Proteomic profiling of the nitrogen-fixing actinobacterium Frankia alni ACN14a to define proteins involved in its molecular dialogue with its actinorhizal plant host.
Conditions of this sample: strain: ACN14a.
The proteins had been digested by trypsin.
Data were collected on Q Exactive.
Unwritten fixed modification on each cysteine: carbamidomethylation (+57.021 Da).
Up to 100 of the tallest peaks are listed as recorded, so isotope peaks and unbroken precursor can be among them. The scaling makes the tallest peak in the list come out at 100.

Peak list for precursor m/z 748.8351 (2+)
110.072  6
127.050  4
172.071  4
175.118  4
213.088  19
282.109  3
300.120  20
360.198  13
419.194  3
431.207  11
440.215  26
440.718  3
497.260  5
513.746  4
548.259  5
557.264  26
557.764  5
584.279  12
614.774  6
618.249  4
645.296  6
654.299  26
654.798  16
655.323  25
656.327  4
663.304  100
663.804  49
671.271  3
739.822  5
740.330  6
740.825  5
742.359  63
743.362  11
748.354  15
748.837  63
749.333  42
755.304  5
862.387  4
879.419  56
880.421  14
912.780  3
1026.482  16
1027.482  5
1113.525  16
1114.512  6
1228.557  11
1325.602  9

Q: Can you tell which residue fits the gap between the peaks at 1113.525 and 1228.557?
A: Delta = 115.032; match: aspartate (D) (residue mass 115.027).

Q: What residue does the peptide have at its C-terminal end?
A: R (arginine).

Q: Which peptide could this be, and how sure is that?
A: GNPDSFHSASHGAGR [almost certain]

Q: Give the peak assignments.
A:
ion	m/z
immonium H	110.07
b2	172.07
y1	175.12
internal PD	213.09
internal PDS-H2O	282.11
internal PDS	300.12
y4	360.20
y9-H2O^2+	431.21
y9^2+	440.22
y9^2+ iso1	440.72
y5	497.26
y10^2+	513.75
y11-H2O^2+	548.26
y11^2+	557.26
y11^2+ iso1	557.76
y6	584.28
y12^2+	614.77
b6	618.25
y13-H2O^2+	654.30
y13-H2O^2+ iso1	654.80
y7	655.32
y7 iso1	656.33
y13^2+	663.30
y13^2+ iso1	663.80
prec-H2O^2+	739.82
prec-NH3^2+	740.33
prec-NH3^2+ iso1	740.83
y8	742.36
y8 iso1	743.36
prec^2+	748.84
prec^2+ iso1	749.33
b7	755.30
y9-NH3	862.39
y9	879.42
y9 iso1	880.42
y10	1026.48
y10 iso1	1027.48
y11	1113.53
y12	1228.56
y13	1325.60

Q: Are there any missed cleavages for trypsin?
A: None.

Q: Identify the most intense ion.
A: That peak, m/z 663.304, is y13^2+: the last 13 residues (PDSFHSASHGAGR), charge 2+.